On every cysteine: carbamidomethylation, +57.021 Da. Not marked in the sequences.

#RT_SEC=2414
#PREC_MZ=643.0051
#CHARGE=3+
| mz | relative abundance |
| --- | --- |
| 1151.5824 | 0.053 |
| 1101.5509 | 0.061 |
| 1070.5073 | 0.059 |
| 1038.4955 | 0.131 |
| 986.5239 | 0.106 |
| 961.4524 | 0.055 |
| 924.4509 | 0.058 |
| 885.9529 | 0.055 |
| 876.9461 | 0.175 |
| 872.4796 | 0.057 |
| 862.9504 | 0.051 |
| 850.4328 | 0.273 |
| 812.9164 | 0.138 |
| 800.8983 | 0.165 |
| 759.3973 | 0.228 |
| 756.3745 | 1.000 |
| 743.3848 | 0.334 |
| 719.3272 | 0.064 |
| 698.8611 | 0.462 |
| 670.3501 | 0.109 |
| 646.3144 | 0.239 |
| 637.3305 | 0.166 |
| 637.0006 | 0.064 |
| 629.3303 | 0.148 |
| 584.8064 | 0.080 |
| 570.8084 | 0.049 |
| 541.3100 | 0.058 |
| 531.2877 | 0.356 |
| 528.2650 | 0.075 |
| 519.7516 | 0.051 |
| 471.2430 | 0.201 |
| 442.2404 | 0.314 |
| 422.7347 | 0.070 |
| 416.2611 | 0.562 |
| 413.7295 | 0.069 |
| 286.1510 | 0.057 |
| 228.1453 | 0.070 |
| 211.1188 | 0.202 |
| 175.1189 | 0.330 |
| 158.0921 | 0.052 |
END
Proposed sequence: ARVDVERDNLLDDLQR - confident, 99%
Precursor mass error: +0.8 ppm
Matched intensity: 94%
Species: Homo sapiens
Neutral mass: 1925.993 Da
Residues the ladder does not order: A1-R2
Identified fragments: 158.0921 (y1-NH3) | 175.1189 (y1) | 211.1188 (b2-NH3) | 228.1453 (b2) | 286.1510 (y2-NH3) | 413.7295 (b7++) | 416.2611 (y3) | 442.2404 (b4) | 471.2430 (b8++) | 519.7516 (b9-NH3++) | 528.2650 (b9++) | 531.2877 (y4) | 541.3100 (b5) | 584.8064 (b10++) | 629.3303 (y10++) | 637.0006 (prec-H2O+++) | 637.3305 (prec-NH3+++) | 646.3144 (y5) | 670.3501 (b6) | 698.8611 (b12++) | 743.3848 (y12++) | 756.3745 (b13++) | 759.3973 (y6) | 800.8983 (y13++) | 812.9164 (b14++) | 850.4328 (y14++) | 872.4796 (y7) | 876.9461 (b15++) | 924.4509 (b8-NH3) | 986.5239 (y8) | 1038.4955 (b9-NH3) | 1101.5509 (y9) | 1151.5824 (b10-NH3)

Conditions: Material from Homo sapiens was analysed. The sample: material: right atrium biopsy; clinical group: mitral valve regurgitation; fraction: 1. The proteins had been digested by trypsin. The instrument was Q Exactive, and the fragmentation method was HCD.